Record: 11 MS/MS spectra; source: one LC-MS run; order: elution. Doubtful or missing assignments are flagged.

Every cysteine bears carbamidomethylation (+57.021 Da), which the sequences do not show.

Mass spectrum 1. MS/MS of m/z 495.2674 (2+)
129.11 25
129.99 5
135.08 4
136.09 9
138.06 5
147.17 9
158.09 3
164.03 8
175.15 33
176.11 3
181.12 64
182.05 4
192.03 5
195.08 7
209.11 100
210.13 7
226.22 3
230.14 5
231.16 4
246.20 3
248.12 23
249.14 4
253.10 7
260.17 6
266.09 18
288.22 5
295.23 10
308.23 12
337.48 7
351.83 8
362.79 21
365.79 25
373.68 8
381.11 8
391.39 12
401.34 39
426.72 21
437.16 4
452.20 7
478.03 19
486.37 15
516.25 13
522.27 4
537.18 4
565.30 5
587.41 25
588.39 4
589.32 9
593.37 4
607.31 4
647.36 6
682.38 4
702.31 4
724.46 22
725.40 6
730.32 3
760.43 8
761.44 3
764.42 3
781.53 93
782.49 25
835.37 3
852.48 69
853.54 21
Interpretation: HAGHADIIR, very strong, 99%
Annotation: 158.09 [y1-NH3+] | 175.15 [y1+] | 181.12 [a2+] | 209.11 [b2+] | 248.12 [b3-H2O+] | 266.09 [b3+] | 288.22 [y2+] | 295.23 [b6++] | 362.79 [y6++] | 391.39 [y7++] | 401.34 [y3+] | 426.72 [y8++] | 486.37 [precursor-H2O++] | 516.25 [y4+] | 587.41 [y5+] | 588.39 [y5+ M+1] | 589.32 [b6+] | 702.31 [b7+] | 724.46 [y6+] | 725.40 [y6+ M+1] | 764.42 [y7-NH3+] | 781.53 [y7+] | 782.49 [y7+ M+1] | 852.48 [y8+] | 853.54 [y8+ M+1]

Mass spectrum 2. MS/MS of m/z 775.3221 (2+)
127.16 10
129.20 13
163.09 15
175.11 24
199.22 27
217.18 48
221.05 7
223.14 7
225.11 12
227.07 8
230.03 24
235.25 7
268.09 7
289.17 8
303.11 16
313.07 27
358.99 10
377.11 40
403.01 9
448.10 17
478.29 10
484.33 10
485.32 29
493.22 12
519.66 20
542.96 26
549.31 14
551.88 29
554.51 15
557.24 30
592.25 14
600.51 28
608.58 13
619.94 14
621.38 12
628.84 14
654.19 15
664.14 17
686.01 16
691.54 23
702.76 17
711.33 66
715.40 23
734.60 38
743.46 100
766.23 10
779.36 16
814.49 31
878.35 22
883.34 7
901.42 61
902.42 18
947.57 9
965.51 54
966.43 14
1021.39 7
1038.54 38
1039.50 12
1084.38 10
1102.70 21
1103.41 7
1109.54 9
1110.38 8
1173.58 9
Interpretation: DNM[Oxidation]AHSVDDM[Oxidation]VQR, very strong, 99%
Annotation: 175.11 [y1+] | 230.03 [b2+] | 303.11 [y2+] | 358.99 [b3-H2O+] | 377.11 [b3+] | 448.10 [b4+] | 549.31 [y4+] | 551.88 [y9++] | 557.24 [a5+] | 654.19 [b6-H2O+] | 766.23 [precursor-H2O++] | 779.36 [y6+] | 878.35 [y7+] | 965.51 [y8+] | 966.43 [y8+ M+1] | 1173.58 [y10+]

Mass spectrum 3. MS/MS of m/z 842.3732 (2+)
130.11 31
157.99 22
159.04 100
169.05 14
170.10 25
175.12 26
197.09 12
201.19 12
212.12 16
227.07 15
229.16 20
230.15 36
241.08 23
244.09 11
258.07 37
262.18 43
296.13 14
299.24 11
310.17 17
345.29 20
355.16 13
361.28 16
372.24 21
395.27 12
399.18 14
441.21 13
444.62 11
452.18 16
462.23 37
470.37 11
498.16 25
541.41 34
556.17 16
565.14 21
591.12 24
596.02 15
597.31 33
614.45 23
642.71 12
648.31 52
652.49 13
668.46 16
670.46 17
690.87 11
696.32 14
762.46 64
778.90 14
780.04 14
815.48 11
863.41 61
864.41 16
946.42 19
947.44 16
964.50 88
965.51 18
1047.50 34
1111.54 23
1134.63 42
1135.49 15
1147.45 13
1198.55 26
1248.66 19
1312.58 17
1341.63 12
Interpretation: WANNSM[Oxidation]TTNGETVSR, very strong, 99%
Annotation: 175.12 [y1+] | 230.15 [a2+] | 258.07 [b2+] | 262.18 [y2+] | 355.16 [b3-NH3+] | 361.28 [y3+] | 372.24 [b3+] | 462.23 [y4+] | 556.17 [b5-NH3+ or y10++] | 648.31 [y6+] | 762.46 [y7+] | 863.41 [y8+] | 864.41 [y8+ M+1] | 946.42 [y9-H2O+] | 964.50 [y9+] | 965.51 [y9+ M+1] | 1111.54 [y10+] | 1198.55 [y11+] | 1312.58 [y12+]

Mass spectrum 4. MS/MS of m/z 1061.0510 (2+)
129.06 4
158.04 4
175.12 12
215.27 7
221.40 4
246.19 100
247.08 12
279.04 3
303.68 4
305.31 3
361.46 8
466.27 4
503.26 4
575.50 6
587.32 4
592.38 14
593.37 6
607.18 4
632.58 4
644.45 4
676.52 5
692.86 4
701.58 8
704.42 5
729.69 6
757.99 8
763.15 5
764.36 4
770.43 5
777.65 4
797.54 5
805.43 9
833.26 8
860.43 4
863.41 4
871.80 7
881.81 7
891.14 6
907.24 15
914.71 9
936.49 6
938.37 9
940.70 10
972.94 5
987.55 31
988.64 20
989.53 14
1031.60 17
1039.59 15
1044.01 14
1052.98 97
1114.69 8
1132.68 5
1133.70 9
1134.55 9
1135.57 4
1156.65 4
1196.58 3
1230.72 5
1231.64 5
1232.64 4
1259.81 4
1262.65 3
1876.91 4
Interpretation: KIHGRPGFHAETSAGTIDAR, strong, 90%
Annotation: 158.04 [y1-NH3+] | 175.12 [y1+] | 246.19 [y2+] | 361.46 [y3+ or b3-H2O+] | 592.38 [b5+] | 593.37 [b5+ M+1] | 632.58 [y6+] | 938.37 [b18++] | 940.70 [y18++] | 1052.98 [precursor-NH3++] | 1230.72 [b11+] | 1231.64 [b11+ M+1]

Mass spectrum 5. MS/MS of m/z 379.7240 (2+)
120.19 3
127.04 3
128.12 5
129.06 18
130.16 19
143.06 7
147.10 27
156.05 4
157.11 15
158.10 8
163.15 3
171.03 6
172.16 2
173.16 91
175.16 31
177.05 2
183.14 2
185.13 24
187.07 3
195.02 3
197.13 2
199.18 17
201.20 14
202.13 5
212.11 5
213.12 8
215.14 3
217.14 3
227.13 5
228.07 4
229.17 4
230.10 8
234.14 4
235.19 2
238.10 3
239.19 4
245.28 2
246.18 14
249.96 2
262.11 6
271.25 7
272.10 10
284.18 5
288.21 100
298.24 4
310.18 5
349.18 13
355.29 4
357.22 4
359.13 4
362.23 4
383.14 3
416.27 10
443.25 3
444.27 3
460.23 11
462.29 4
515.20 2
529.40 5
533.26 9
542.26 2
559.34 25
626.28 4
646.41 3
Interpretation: DNLGLVK, strong, 90%
Annotation: 129.06 [y1-H2O+] | 130.16 [y1-NH3+] | 147.10 [y1+] | 212.11 [b2-H2O+] | 213.12 [b2-NH3+] | 229.17 [y2-NH3+] | 230.10 [b2+] | 246.18 [y2+] | 359.13 [y3+] | 383.14 [b4-NH3+] | 416.27 [y4+] | 529.40 [y5+]

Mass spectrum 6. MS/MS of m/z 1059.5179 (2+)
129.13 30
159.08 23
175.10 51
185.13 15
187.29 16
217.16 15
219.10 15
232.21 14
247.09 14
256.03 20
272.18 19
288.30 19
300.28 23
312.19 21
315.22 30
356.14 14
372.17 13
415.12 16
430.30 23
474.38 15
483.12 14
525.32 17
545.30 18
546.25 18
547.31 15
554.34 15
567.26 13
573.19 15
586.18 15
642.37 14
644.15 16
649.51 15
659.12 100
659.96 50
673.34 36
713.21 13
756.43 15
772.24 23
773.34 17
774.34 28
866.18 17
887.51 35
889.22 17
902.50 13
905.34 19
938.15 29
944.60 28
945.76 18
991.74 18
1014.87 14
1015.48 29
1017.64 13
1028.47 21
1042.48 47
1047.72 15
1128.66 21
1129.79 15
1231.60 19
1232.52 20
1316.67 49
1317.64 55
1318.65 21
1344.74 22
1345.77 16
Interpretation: TAM[Oxidation]VQNLLTEDNLPSYHR, strong, 90%
Annotation: 175.10 [y1+] | 312.19 [y2+] | 545.30 [y4-NH3+] | 642.37 [y5-NH3+] | 644.15 [b6-NH3+] | 659.12 [y5+] | 659.96 [y5+ M+1] | 756.43 [b7-H2O+] | 772.24 [y6+] | 774.34 [b7+] | 887.51 [b8+] | 1231.60 [y10+] | 1232.52 [b11+] | 1344.74 [y11+] | 1345.77 [y11+ M+1]

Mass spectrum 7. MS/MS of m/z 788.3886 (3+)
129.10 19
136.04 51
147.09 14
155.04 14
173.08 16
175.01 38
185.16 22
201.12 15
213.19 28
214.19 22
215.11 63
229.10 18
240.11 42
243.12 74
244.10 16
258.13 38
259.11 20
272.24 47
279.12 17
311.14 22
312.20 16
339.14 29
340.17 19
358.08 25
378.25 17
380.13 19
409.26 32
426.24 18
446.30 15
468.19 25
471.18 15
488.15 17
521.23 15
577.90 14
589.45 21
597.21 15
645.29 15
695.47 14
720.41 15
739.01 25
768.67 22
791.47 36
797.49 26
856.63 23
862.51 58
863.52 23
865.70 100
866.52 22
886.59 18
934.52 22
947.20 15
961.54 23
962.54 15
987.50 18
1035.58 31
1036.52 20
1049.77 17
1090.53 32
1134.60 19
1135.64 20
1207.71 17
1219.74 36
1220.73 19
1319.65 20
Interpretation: LEIDYPGVGDAVVTHTTADAYR, strong, 90%
Annotation: 136.04 [imm(Y)] | 175.01 [y1+] | 215.11 [a2+] | 243.12 [b2+] | 409.26 [y3+] | 471.18 [b4+] | 739.01 [y14++] | 797.49 [y7+] | 856.63 [y17-H2O++] | 865.70 [y17++] | 934.52 [y8+] | 947.20 [y18++] | 1035.58 [y9+] | 1036.52 [y9+ M+1] | 1134.60 [y10+]

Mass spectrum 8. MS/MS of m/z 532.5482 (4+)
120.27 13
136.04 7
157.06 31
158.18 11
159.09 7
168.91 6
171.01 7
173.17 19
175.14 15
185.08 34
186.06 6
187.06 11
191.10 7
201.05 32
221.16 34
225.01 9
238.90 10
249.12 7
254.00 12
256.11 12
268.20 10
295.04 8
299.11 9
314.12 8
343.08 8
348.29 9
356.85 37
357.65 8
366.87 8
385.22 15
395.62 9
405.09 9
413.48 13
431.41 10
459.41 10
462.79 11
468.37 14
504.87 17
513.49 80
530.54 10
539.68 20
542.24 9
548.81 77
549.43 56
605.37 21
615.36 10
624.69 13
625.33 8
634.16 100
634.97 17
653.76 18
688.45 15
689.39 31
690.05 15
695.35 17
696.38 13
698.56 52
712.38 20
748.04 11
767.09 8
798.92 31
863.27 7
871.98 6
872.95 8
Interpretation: unknown

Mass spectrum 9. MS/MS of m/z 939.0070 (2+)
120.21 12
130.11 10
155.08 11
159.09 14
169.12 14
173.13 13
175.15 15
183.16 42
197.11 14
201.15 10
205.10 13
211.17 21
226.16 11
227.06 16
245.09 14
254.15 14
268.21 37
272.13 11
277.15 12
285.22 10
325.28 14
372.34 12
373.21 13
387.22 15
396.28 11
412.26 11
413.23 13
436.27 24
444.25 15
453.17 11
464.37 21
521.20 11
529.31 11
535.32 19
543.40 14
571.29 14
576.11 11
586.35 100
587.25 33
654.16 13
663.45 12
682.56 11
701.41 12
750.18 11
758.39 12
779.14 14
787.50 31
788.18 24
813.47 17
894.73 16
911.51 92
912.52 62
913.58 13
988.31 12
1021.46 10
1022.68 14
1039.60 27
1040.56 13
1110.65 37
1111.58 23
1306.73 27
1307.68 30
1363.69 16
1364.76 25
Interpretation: FGVPLGPVAQPLDGPWAR, very strong, 99%
Annotation: 159.09 [imm(W)] | 175.15 [y1+] | 205.10 [b2+] | 373.21 [a4+] | 529.31 [y4+] | 543.40 [a6+] | 571.29 [b6+] | 586.35 [y5+] | 587.25 [y5+ M+1] | 654.16 [y12++] | 682.56 [y13++] | 701.41 [y6+] | 787.50 [y15++] | 911.51 [y8+] | 912.52 [y8+ M+1] | 1039.60 [y9+] | 1040.56 [y9+ M+1] | 1110.65 [y10+] | 1111.58 [y10+ M+1] | 1306.73 [y12+] | 1363.69 [y13+]

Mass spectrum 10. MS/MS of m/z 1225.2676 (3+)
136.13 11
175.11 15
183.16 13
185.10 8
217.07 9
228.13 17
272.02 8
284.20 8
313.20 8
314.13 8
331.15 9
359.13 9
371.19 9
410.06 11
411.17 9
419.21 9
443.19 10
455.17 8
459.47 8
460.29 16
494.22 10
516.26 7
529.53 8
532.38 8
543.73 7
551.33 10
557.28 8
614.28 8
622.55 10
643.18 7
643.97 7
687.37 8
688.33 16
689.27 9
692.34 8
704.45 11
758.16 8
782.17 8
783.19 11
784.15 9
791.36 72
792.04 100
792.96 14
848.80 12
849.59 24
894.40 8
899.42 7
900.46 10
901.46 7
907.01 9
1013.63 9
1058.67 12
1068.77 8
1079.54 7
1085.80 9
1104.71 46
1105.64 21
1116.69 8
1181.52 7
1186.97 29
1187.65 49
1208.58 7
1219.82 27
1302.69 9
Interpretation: DFRPGDLEGAWYVIAATDDPVVNAAIAAEADERR, strong, 90%
Annotation: 136.13 [imm(Y)] | 175.11 [y1+] | 313.20 [y2-H2O+] | 314.13 [y2-NH3+] | 331.15 [y2+] | 419.21 [b3+] | 443.19 [y3-NH3+] | 459.47 [y8++] | 460.29 [y3+] | 494.22 [b9++] | 516.26 [b4+] | 551.33 [y10++] | 557.28 [y4-H2O+] | 643.97 [y12++] | 688.33 [b6+] | 689.27 [b6+ M+1] | 704.45 [b12++] | 791.36 [y15++] | 899.42 [y8-H2O+] | 900.46 [y8-NH3+] | 1058.67 [b10+] | 1186.97 [y33+++]

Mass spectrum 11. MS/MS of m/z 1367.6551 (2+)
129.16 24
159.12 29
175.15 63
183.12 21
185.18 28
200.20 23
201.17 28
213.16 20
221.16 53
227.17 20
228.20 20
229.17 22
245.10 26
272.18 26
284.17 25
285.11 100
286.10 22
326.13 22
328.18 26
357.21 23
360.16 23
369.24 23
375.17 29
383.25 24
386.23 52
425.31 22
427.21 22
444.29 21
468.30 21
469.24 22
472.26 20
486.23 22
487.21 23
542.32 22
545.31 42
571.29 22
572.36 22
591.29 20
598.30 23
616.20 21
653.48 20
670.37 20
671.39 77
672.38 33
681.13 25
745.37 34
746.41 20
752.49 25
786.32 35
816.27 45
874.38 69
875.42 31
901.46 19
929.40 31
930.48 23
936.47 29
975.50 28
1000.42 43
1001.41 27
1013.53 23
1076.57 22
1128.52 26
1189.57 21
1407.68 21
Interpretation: M[Oxidation]HTTEEALAIVDAFLTTPWSEAER, very strong, 99%
Annotation: 159.12 [imm(W)] | 175.15 [y1+] | 285.11 [b2+] | 357.21 [y3-H2O+] | 375.17 [y3+] | 386.23 [b3+] | 469.24 [b4-H2O+] | 486.23 [y4-H2O+] | 487.21 [b4+] | 591.29 [y5+] | 598.30 [b5-H2O+] | 616.20 [b5+] | 745.37 [b6+] | 746.41 [b6+ M+1] | 816.27 [b7+] | 874.38 [y7+] | 875.42 [y7+ M+1] | 901.46 [a8+] | 929.40 [b8+] | 930.48 [b8+ M+1] | 975.50 [y8+] | 1000.42 [b9+] | 1001.41 [b9+ M+1] | 1076.57 [y9+] | 1189.57 [y10+] | 1407.68 [y12+]

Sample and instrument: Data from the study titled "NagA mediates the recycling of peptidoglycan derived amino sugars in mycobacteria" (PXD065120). In terms of species, the sample is from Mycolicibacterium smegmatis. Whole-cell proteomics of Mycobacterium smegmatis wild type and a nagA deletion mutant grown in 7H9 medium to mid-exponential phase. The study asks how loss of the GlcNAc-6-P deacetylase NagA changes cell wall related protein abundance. Digestion was done with trypsin. Measured on Orbitrap Fusion. MS2 resolution: low (0.5 m/z tolerance).